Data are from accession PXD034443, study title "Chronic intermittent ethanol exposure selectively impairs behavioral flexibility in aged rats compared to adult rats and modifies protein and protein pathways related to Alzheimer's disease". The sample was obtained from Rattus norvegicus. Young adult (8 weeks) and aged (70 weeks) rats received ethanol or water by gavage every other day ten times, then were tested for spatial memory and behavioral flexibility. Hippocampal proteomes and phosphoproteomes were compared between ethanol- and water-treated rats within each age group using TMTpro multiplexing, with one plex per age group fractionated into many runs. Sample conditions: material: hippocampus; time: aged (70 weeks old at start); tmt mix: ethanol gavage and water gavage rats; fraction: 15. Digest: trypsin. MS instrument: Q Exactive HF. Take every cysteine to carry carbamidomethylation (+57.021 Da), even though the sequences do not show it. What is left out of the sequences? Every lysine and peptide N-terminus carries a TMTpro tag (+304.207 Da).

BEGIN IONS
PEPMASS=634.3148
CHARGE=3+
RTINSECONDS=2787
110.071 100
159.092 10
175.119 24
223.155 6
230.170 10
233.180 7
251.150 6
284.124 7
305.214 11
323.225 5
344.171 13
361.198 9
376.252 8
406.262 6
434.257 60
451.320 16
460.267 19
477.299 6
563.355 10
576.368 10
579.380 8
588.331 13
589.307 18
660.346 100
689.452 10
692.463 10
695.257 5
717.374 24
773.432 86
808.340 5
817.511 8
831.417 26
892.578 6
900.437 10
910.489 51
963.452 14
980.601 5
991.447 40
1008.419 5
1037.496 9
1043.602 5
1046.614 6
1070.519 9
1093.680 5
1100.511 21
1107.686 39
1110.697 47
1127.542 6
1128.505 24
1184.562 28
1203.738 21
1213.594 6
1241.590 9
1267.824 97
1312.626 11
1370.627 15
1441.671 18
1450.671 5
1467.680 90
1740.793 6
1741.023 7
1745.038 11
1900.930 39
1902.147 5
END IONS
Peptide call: EPGEGGCHLAEVWR
Confidence in the match: very strong
Precursor error: +0.2 ppm
Bonds covered: 13 of 13
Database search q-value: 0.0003
Source protein: Protein phosphatase 1, regulatory subunit 13B (Ppp1r13b, A0ABK0LM46)
Location: 134-147
What each peak is: 175.119 y1 | 361.198 y2 | 460.267 y3 | 589.307 y4 | 660.346 y5 | 773.432 y6 | 910.489 y7 | 1070.519 y8 | 1127.542 y9 | 1184.562 y10 | 1370.627 y12 | 1467.680 y13 | 434.257 b1 | 588.331 b3 | 717.374 b4 | 831.417 b6 | 991.447 b7 | 1128.505 b8 | 1241.590 b9 | 1312.626 b10 | 1441.671 b11 | 344.171 y2-NH3 | 406.262 a1 | 963.452 a7 | 1100.511 a8 | 1213.594 a9 | 1900.930 prec | 223.155 int(HL-CO) | 251.150 int(HL) | 284.124 int(PGE) | 110.071 imm H | 159.092 imm W | 305.214 tag ion